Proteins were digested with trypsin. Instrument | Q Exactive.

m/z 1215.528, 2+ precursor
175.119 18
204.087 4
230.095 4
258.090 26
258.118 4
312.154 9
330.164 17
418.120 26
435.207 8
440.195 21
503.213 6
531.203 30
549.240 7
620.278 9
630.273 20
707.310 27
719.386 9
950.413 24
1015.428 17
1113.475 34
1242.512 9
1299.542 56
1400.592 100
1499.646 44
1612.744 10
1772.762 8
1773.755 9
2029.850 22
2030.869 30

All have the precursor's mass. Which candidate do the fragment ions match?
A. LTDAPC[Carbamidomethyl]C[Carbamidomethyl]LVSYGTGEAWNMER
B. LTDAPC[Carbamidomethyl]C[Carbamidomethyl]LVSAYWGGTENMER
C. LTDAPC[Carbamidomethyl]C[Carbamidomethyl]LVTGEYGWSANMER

Best fit: C

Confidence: near certain
Peaks accounted for: 175.12 (y1); 230.10 (int. PC[Carbamidomethyl]-CO); 258.09 (int. PC[Carbamidomethyl]); 312.15 (b3-H2O); 330.16 (b3); 418.12 (int. PC[Carbamidomethyl]C[Carbamidomethyl]); 435.21 (y3); 531.20 (int. PC[Carbamidomethyl]C[Carbamidomethyl]L); 549.24 (y4); 620.28 (y5); 630.27 (int. PC[Carbamidomethyl]C[Carbamidomethyl]LV); 707.31 (y6); 950.41 (y8); 1015.43 (y17^2); 1113.48 (y9); 1242.51 (y10); 1299.54 (y11); 1400.59 (y12); 1499.65 (y13); 1612.74 (y14); 1772.76 (y15); 1773.76 (y15 M+1); 2029.85 (y17); 2030.87 (y17 M+1)